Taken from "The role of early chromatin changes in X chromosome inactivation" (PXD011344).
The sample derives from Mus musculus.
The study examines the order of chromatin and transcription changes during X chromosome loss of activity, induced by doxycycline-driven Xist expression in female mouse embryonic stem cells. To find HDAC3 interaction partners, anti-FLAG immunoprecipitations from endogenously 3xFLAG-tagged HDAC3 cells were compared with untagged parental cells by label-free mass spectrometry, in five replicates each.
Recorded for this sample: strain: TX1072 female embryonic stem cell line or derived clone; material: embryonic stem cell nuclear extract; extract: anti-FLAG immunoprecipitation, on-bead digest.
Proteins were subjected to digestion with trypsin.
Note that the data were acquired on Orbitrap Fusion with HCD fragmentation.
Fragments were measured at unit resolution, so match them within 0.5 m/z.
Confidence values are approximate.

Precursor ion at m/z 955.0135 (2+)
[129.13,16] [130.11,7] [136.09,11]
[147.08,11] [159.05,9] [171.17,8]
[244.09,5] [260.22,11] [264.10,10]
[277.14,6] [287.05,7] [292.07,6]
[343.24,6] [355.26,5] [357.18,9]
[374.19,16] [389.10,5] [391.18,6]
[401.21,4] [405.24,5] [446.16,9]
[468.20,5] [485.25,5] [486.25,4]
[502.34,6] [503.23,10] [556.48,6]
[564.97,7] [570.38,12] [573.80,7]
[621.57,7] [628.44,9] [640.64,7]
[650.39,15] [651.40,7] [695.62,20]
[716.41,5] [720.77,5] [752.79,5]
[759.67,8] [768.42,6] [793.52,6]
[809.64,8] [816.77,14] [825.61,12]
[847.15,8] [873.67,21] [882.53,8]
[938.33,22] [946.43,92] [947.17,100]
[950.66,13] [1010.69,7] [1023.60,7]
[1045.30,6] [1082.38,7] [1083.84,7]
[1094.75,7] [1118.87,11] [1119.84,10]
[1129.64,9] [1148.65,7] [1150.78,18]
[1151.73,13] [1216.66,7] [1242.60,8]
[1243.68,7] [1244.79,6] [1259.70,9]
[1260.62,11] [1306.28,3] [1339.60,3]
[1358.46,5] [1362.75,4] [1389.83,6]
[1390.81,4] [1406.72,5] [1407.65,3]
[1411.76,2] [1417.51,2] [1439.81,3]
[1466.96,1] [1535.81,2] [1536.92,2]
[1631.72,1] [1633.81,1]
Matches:
1. QYLDQIRQTIFENLK (almost certain)
PTMs: none | Monoisotopic mass: 1908.0105 Da | Mass error: +1.0 ppm | Bond coverage: 9 of 14 | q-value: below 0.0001 | Measured neutral mass: 1908.012 Da | Order not fixed by the main ion series: Q1-Y2, Q5-I6, R7-I10
Fragment ions: y1 +K 147.08 | y2 +L 260.22 | y3 +N 374.19 | y5 +FE 650.39 | y9 1148.65 | y11 +QI 1389.83 | y11++ 695.62 | y13++ +LD 809.64 | b2 +QY 292.07 | b3 +L 405.24 | b10 1259.70 | b11 +F 1406.72 | b12 +E 1535.81 | b13++ +N 825.61 | y1-H2O 129.13 | y3-NH3 357.18 | y4-H2O 485.25 | b4-H2O 502.34 | b9-NH3 1129.64 | b10-NH3 1242.60 | b13-H2O 1631.72 | a2 264.10 | b4-NH3 or y4 503.23 | p-H2O++ 946.43 | Y immonium 136.09 | y5 M+1 651.40 | y11 M+1 1390.81 | b11 M+1 1407.65